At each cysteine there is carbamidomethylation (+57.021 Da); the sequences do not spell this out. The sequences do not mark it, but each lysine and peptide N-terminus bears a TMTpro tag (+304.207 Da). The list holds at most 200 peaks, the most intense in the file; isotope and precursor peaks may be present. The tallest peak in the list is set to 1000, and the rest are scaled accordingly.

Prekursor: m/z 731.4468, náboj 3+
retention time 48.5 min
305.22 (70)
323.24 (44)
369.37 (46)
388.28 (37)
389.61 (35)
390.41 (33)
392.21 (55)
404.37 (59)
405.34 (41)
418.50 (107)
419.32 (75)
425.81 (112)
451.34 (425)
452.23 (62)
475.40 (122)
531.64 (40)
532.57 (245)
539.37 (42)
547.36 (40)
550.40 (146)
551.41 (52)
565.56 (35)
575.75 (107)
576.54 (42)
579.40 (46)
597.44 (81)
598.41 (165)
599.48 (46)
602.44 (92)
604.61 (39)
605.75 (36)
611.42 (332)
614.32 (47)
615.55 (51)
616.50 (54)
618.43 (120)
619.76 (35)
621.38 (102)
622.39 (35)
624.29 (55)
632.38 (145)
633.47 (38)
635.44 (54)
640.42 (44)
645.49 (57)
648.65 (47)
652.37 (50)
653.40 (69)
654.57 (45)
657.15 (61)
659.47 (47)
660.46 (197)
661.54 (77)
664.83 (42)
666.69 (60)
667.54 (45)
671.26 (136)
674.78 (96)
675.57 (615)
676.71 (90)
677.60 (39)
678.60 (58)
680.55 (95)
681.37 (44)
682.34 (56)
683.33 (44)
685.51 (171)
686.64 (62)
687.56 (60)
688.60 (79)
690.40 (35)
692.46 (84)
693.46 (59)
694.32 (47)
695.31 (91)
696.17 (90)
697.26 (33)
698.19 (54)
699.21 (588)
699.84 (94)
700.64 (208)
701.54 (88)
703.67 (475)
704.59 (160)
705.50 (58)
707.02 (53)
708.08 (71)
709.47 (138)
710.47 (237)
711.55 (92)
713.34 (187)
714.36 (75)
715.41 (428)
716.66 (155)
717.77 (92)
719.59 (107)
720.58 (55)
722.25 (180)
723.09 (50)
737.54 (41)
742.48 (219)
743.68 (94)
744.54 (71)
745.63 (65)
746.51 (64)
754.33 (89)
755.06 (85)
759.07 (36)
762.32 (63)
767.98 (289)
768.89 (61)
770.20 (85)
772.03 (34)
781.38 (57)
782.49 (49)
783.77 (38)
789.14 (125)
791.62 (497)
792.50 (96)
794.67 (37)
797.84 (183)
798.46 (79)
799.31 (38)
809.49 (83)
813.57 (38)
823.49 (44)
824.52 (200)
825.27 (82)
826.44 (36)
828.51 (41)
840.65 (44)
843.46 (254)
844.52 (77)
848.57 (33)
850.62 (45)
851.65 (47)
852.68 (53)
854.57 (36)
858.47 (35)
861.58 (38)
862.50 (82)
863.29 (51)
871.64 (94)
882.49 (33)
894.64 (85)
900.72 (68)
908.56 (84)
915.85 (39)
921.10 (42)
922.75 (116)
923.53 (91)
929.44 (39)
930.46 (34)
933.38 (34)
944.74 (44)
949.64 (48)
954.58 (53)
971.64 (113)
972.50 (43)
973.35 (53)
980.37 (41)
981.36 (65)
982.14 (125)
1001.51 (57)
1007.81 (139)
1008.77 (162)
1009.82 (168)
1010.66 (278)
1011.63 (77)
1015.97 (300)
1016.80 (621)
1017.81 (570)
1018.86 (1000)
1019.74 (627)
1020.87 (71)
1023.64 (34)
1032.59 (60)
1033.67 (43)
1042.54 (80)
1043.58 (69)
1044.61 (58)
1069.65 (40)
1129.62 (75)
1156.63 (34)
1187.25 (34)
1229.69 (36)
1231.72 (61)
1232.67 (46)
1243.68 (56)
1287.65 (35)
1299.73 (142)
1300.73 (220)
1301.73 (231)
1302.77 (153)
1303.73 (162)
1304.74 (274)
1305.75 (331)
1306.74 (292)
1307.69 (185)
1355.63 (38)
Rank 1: KIVNSAQTGSFK (prob. 99%)
PTMs: only the fixed ones; Calculated mass: 2191.3146 Da; Bonds covered: 11 of 11; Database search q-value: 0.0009; Protein: ATP synthase F(0) complex subunit g, mitochondrial (ATP5MG, O75964); Protein's organism: Homo sapiens
Fragment assignments: b2^2+ (425.81) | y1 (451.34) | y1 M+1 (452.23) | b3^2+ (475.40) | b4^2+ (532.57) | y2 (598.41) | y2 M+1 (599.48) | b6^2+ (611.42) | b7^2+ (675.57) | y3 (685.51) | y3 M+1 (686.64) | a1 (709.47) | b1 (737.54) | y4 (742.48) | b10-H2O^2+ (789.14) | y5 (843.46) | y5 M+1 (844.52) | b2 (850.62) | b11^2+ (871.64) | b3 (949.64) | y6 (971.64) | y6 M+1 (972.50) | y7 (1042.54) | y8 (1129.62) | y9 (1243.68)

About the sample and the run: Origin (species): Homo sapiens. The protein sample was treated with trypsin for digestion. How were the spectra acquired? On Orbitrap Eclipse, using CID. MS2 resolution: low (0.5 m/z tolerance).